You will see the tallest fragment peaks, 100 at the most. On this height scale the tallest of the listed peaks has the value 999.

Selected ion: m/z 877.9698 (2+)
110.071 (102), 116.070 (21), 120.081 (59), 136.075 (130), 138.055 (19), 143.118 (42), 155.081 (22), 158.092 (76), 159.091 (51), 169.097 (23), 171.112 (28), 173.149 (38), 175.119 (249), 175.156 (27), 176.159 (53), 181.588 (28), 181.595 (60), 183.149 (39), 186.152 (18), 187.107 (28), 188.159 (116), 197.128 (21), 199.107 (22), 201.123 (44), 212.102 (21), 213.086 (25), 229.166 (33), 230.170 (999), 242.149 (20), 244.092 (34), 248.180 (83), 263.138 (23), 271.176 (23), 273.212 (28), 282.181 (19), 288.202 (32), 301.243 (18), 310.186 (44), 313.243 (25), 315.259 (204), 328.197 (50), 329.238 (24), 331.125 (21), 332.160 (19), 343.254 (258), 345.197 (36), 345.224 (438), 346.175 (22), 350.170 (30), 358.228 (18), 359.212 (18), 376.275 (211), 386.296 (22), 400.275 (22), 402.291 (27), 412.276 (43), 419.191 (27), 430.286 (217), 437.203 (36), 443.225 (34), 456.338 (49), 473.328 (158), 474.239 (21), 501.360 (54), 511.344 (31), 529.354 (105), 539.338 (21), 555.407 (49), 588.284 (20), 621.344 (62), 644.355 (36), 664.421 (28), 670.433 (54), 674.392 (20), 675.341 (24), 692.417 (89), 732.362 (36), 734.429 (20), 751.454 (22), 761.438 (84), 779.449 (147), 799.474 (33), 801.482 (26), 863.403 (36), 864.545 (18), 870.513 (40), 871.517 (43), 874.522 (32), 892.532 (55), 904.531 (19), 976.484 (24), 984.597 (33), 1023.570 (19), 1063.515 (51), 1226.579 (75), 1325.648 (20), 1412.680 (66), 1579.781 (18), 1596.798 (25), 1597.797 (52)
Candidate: [TMT6plex]-ISVYSIMGGSADGLR
Conf.: secure
Chemical formula: C73[13C]4H128N19[15N]O24S | Explained intensity: 65% | Cleavages seen: 11 of 14 | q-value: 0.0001 | Observed mass: 1753.925 Da | Order not fixed by the main ion series: G9-D12
Assignments: 175.119 = y1 | 288.202 = y2 | 345.224 = y3 | 675.341 = y7 | 732.362 = y8 | 863.403 = y9 | 976.484 = y10 | 1063.515 = y11 | 1226.579 = y12 | 1325.648 = y13 | 1412.680 = y14 | 343.254 = b1 | 430.286 = b2 | 529.354 = b3 | 692.417 = b4 | 779.449 = b5 | 892.532 = b6 | 1023.570 = b7 | 158.092 = y1-NH3 | 271.176 = y2-NH3 | 328.197 = y3-NH3 | 443.225 = y4-NH3 | 412.276 = b2-H2O | 511.344 = b3-H2O | 761.438 = b5-H2O | 874.522 = b6-H2O | 315.259 = a1 | 402.291 = a2 | 501.360 = a3 | 664.421 = a4 | 751.454 = a5 | 143.118 = int(GL-CO) | 169.097 = int(SV-H2O) | 171.112 = int(GL) | 187.107 = int(SV) | 201.123 = int(SI) | 244.092 = int(ADG) | 263.138 = int(VY) | 331.125 = int(GSAD) | 332.160 = int(SIM) | 350.170 = int(SVY) | 437.203 = int(SVYS) | 136.075 = imm Y | 230.170 = cleaved tag

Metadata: Species of origin: Sus scrofa domesticus. Conditions of this sample: material: lung tissue; tmt mix: control and hydrogen sulfide inhalation lung samples; fraction: fraction 4. enzyme=trypsin. Fragment spectra were generated by HCD and measured on Orbitrap Fusion Lumos.